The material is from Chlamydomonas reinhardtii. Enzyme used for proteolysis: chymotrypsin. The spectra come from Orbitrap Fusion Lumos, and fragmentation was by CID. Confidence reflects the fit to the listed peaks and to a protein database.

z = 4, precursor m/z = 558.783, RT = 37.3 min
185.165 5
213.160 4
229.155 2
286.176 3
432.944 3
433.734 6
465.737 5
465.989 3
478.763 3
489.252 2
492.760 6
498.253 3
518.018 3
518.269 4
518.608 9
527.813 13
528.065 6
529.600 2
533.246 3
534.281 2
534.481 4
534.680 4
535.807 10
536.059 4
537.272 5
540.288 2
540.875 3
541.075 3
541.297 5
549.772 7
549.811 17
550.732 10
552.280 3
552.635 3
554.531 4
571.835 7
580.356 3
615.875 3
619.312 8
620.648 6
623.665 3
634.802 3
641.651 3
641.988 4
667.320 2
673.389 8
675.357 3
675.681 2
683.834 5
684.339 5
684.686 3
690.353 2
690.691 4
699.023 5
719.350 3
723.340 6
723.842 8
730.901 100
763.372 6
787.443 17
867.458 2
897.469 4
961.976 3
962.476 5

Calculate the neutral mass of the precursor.
Mass (neutral) 2231.103 Da, computed as (m/z − 1.00728) × 4.

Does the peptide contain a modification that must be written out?
None to report.

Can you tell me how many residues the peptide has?
Its length is 21 residues.

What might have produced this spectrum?
HAAKGLEGSLSADEAKEVEKY - 99%

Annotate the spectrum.
667.320 y5; 433.734 y7++ +AK; 498.253 y8++ +E; 634.802 y11++ +SAD; 763.372 y14++ +GSL; 699.023 y20+++; 619.312 b13++; 683.834 b14++ +E; 719.350 b15++ +A; 961.976 b19++; 641.651 b19+++; 489.252 y8-H2O++; 690.353 b7-NH3; 554.531 parent-NH3++++; 641.988 b19+++ isotope; 684.339 b14++ isotope; 962.476 b19++ isotope

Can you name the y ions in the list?
y5, y7, y8, y11, y14 and y20.

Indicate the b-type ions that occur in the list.
b13, b14, b15 and b19.

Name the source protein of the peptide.
Uncharacterized protein (CHLRE_07g338050v5, A8JCE9), residues 286 to 306.

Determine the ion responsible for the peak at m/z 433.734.
The annotation at m/z 433.734 is y7++, which stands for the last 7 residues (AKEVEKY), charge 2+.